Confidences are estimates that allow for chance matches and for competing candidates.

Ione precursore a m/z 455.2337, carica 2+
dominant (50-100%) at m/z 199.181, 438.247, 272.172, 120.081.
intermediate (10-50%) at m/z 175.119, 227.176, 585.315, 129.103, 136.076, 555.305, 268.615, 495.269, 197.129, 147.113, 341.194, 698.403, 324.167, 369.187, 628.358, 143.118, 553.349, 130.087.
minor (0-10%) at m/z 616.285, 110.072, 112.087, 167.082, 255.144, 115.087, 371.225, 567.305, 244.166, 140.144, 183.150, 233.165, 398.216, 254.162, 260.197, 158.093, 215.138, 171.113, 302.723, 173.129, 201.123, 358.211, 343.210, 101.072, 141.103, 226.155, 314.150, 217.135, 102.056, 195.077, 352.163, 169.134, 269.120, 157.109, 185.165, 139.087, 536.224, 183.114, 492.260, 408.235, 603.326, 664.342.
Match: LLFPS(+79.97)PR (99%)
Modified residues: phosphorylation on S5
Mass error: +0.8 ppm
Source protein: Ams2/SPT21 N-terminal domain-containing protein (NCU01461, A3RNI3)
Species: Neurospora crassa
Measured neutral mass: 908.453 Da
Residues whose order the peaks leave open: P4-S5
Peaks accounted for: 112.087 [immonium R-NH3], 120.081 [immonium F], 157.109 [y1-H2O], 158.093 [y1-NH3], 175.119 [y1], 199.181 [a2], 227.176 [b2], 254.162 [y2-H2O], 255.144 [y2-NH3], 268.615 [y4++], 272.172 [y2], 341.194 [y3-H3PO4], 358.211 [LFP internal], 438.247 [y4-H3PO4], 536.224 [y4], 585.315 [y5-H3PO4], 698.403 [y6-H3PO4]

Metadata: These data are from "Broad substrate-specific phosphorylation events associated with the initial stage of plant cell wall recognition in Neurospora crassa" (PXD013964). Sampled organism(s): Neurospora crassa. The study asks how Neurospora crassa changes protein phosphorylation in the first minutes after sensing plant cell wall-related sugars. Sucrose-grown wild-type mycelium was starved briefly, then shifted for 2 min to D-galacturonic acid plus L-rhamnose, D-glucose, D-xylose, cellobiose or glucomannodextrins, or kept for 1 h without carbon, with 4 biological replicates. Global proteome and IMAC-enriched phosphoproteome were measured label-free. Enzyme used for proteolysis: trypsin. Mass spectrometer used: Q Exactive.